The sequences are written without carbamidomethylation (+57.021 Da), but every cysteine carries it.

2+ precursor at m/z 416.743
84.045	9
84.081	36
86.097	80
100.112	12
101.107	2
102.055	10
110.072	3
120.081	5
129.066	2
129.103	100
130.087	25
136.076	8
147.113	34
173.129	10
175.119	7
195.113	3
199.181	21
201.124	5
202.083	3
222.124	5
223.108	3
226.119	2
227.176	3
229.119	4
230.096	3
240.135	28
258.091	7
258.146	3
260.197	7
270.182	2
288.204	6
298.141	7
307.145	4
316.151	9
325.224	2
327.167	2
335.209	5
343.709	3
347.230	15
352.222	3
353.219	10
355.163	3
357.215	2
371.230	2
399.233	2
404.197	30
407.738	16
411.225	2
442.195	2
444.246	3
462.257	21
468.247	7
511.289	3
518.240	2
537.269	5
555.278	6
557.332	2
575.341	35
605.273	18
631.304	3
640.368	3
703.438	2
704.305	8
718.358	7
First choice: [Acetyl]-SKIN[Deamidated]SLK
Posterior probability: 99%
Modifications: acetylation on the N-terminus and deamidation on N4 | Chemical formula: C36H65N9O13 | Theoretical neutral mass: 831.4702 Da | Explained intensity: 70% | Precursor neutral mass: 831.471 Da
Peak annotations:
- y(1) +K, 147.11
- y(2) +L, 260.20
- y(3) +S, 347.23
- y(4) +N[Deamidated], 462.26
- y(5) +I, 575.34
- y(6) +K, 703.44
- y(6)²⁺, 352.22
- b(2) +[Acetyl]-SK, 258.15
- b(3) +I, 371.23
- y(1)-H2O, 129.10
- y(1)-NH3, 130.09
- y(4)-H2O, 444.25
- y(5)-H2O, 557.33
- y(6)-NH3²⁺, 343.71
- b(2)-H2O, 240.14
- b(3)-H2O, 353.22
- b(4)-H2O, 468.25
- b(5)-H2O, 555.28
- a(1), 102.06
- p-H2O²⁺, 407.74
- int. SL-CO, 173.13
- int. SL, 201.12
- int. IN[Deamidated], 229.12
- int. IN[Deamidated]S-H2O, 298.14
- int. IN[Deamidated]S, 316.15
- int. KIN[Deamidated], 357.22
- immonium K-NH3, 84.08
- immonium L/I, 86.10
- immonium K, 101.11

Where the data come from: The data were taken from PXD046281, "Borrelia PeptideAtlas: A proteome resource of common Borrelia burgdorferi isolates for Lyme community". Derived from Borreliella burgdorferi. Conditions of this sample: run type: fraction series; strain: B31-5A4; extract: total proteome, high pH reversed-phase fractionation; fraction: fraction 5.